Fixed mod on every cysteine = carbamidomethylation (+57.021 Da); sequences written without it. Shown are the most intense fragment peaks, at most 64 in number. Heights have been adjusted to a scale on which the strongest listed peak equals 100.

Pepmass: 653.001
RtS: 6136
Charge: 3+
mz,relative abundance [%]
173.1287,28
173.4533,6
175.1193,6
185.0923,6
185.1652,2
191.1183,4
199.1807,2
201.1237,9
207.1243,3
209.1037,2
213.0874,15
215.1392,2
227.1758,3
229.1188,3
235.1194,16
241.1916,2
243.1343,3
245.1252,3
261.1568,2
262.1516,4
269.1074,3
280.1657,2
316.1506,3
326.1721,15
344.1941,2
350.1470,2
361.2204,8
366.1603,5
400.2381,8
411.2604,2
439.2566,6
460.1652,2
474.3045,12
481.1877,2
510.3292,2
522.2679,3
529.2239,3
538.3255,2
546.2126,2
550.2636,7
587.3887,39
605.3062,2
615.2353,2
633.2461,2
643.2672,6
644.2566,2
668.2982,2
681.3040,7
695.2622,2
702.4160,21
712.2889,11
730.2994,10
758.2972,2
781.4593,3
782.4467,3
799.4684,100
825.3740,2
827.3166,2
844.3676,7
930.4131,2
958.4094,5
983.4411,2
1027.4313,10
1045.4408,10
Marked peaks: 173.1287 a2, 175.1193 y1, 185.0923 int. DP-CO, 199.1807 int. LL-CO, 201.1237 b2, 207.1243 int. PH-CO, 213.0874 int. DP, 227.1758 int. LL, 229.1188 int. LD, 235.1194 int. PH, 245.1252 y2-NH3, 262.1516 y2, 269.1074 int. HM, 316.1506 b3, 326.1721 int. LDP, 344.1941 y3-NH3, 350.1470 int. DPH, 361.2204 y3, 366.1603 int. PHM, 400.2381 y7++, 439.2566 int. IPDL, 474.3045 y4, 481.1877 int. DPHM, 522.2679 a5, 529.2239 int. PHMY, 538.3255 int. PDLLV, 546.2126 int. HMYN, 550.2636 b5, 587.3887 y5, 643.2672 int. PHMYN, 681.3040 b6, 702.4160 y6, 730.2994 int. PHMYNS, 781.4593 y7-H2O, 782.4467 y7-NH3, 799.4684 y7, 844.3676 b7, 930.4131 a8, 958.4094 b8, 1027.4313 b9-H2O, 1045.4408 b9
Proposed sequence: SLDPHMYNSIPDLLVSR
Confidence: 99%
Calculated mass: 1955.9775 Da
Matched intensity: 87%
Protein: ABC transporter, substrate-binding protein, family 5 (HMPREF0397_0075, D5RA40)
Location: 41-57
Species: Fusobacterium nucleatum
Measured neutral mass: 1955.981 Da

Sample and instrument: The sample was obtained from Fusobacterium nucleatum subsp. nucleatum ATCC 23726. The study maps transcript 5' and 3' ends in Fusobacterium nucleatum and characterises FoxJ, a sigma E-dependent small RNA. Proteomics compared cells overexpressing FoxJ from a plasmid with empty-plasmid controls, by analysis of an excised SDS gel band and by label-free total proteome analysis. Sample conditions: strain: ATCC 23726; material: cells; genome: NZ_CP028109.1. Digestion: trypsin. The mass spectrometer used was Orbitrap Fusion, with HCD as the fragmentation method.